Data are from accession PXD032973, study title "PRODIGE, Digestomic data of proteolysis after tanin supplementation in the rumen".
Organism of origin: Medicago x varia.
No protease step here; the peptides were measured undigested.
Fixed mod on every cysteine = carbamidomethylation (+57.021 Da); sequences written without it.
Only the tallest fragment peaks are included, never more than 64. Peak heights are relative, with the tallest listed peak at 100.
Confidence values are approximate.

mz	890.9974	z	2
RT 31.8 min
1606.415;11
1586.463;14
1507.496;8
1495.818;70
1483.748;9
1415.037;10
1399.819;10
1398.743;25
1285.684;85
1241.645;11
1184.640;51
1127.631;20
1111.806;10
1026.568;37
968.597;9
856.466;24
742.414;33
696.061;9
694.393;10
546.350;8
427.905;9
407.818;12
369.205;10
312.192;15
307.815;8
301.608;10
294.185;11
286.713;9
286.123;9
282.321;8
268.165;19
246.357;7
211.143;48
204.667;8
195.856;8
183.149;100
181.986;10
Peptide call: ATIPITGTGINPARSLGAA
How sure: 90%
Runners-up: none
Elemental formula: C77H133N23O25
Matched intensity: 69%
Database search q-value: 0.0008
Measured neutral mass: 1779.980 Da
Order taken from the database: A1-I3, G9-I10, P12-A19
Peak identities:
1606.415;11 unassigned
1586.463;14 unassigned
1507.496;8 unassigned
1495.818;70 y16+
1483.748;9 unassigned
1415.037;10 unassigned
1399.819;10 unassigned
1398.743;25 y15+
1285.684;85 y14+
1241.645;11 unassigned
1184.640;51 y13+
1127.631;20 y12+
1111.806;10 unassigned
1026.568;37 y11+
968.597;9 unassigned
856.466;24 y9+
742.414;33 y8+
696.061;9 unassigned
694.393;10 unassigned
546.350;8 unassigned
427.905;9 unassigned
407.818;12 unassigned
369.205;10 unassigned
312.192;15 internal TIP
307.815;8 unassigned
301.608;10 unassigned
294.185;11 unassigned
286.713;9 unassigned
286.123;9 unassigned
282.321;8 unassigned
268.165;19 b3-H2O+
246.357;7 unassigned
211.143;48 internal IP
204.667;8 unassigned
195.856;8 unassigned
183.149;100 internal IP-CO
181.986;10 unassigned